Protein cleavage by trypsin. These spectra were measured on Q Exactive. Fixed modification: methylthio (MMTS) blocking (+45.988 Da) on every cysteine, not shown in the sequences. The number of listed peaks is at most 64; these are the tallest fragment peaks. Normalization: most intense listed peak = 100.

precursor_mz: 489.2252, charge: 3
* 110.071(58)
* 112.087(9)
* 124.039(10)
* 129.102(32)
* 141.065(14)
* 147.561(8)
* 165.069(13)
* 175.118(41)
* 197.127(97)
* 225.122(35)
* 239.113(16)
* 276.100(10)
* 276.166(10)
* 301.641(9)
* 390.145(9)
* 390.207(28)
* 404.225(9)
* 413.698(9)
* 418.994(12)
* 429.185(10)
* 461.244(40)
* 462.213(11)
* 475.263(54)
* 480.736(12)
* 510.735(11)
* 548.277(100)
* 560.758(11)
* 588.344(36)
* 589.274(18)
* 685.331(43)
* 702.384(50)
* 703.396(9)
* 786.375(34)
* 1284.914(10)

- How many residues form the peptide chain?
  Residue count: 13.

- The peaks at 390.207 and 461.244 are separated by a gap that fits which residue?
  The two peaks differ by 71.037; this matches alanine (A), residue mass 71.037.

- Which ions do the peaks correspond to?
  175.118: y_1 +R; 390.207: y_3 +QS; 461.244: y_4 +A; 548.277: y_5 +S; 685.331: y_6 +H; 786.375: y_7 +T; 225.122: b_2 +(pyro)-QL; 429.185: b_4 +GM(ox); 510.735: y_9-NH3++; 197.127: a_2; 239.113: int. HT; 110.071: imm(H); 112.087: imm(R-NH3)

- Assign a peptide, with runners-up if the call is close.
  (pyro)-QLGM(ox)NHTHSAQSR
ID confidence: firm, 99%
Lower-ranked matches: -
Another precursor seems to contribute: M(ox)QNIAQTR, 2+, precursor 489.25. Ions: 276.100: b_2; 276.166: y_2; 390.145: b_3; 404.225: y_3; 475.263: y_4; 588.344: y_5; 702.384: y_6